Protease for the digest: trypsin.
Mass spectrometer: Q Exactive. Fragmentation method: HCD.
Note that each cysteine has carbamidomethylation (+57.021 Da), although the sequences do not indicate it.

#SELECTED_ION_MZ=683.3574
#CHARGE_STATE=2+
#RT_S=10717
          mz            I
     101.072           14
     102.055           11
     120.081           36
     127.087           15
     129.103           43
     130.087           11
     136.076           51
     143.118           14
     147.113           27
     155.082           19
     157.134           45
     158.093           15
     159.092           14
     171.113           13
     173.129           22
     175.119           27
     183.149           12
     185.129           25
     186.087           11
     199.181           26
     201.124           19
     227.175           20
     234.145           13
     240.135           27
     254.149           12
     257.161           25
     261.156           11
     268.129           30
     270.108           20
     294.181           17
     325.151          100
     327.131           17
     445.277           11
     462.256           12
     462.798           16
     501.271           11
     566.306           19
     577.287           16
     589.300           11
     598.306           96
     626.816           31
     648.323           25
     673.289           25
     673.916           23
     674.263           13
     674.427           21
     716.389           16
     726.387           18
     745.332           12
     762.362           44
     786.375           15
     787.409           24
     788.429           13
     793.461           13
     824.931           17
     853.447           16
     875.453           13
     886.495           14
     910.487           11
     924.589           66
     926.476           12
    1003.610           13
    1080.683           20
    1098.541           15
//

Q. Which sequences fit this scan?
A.
1. LGPGDSLVM(+15.99)SVFK (confidence 0.99)

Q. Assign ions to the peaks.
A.
* 120.081 = imm. F
* 129.103 = y1-H2O+
* 130.087 = y1-NH3+
* 143.118 = a2+
* 147.113 = y1+
* 171.113 = b2+
* 270.108 = int. PGD
* 294.181 = y2+
* 327.131 = int. GPGD
* 566.306 = y11-CH4SO++
* 589.300 = y11-H2O++
* 598.306 = y11++
* 626.816 = y12++
* 726.387 = y6+
* 1098.541 = y10+

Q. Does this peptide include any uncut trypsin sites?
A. No.

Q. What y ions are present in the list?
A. y1, y2, y6, y10, y11 and y12.